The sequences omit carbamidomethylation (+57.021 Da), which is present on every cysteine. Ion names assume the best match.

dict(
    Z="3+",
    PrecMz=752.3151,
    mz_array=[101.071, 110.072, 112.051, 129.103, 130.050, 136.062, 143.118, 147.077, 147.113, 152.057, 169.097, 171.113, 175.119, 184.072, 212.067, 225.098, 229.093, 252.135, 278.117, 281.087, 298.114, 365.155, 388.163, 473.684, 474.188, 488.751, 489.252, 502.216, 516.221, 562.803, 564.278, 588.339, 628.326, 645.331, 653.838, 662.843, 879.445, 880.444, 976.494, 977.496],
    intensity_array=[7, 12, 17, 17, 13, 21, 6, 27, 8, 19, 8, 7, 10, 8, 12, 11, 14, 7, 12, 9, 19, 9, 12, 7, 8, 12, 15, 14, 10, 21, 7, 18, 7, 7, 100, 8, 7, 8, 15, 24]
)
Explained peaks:
147.11 → y1
588.34 → y6
225.10 → b2
388.16 → b3
516.22 → b4
129.10 → y1-H2O
101.07 → Q immonium
110.07 → H immonium
Putative IDs:
* SHYQPS[+79.9663]DGEGDGDLEPATTAK 90%
Mods: phosphorylation on S6
Molecular formula: C90H136N25O41P
Calculated monoisotopic mass: 2253.9063 Da
Error: +7.6 ppm
Share of listed intensity explained: 17%
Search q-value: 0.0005
Protein match: RGS domain-containing protein (NCU09415, Q7S0T2)
Residues: 125-145
Taxon: Neurospora crassa
Neutral mass: 2253.923 Da

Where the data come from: The material is from Neurospora crassa. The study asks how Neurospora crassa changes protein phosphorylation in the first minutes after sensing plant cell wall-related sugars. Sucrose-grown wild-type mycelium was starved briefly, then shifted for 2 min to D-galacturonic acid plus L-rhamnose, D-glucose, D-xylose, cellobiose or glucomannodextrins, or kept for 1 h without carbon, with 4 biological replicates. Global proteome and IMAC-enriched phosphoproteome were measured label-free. Peptides were produced with trypsin as the protease. Data acquired on Q Exactive.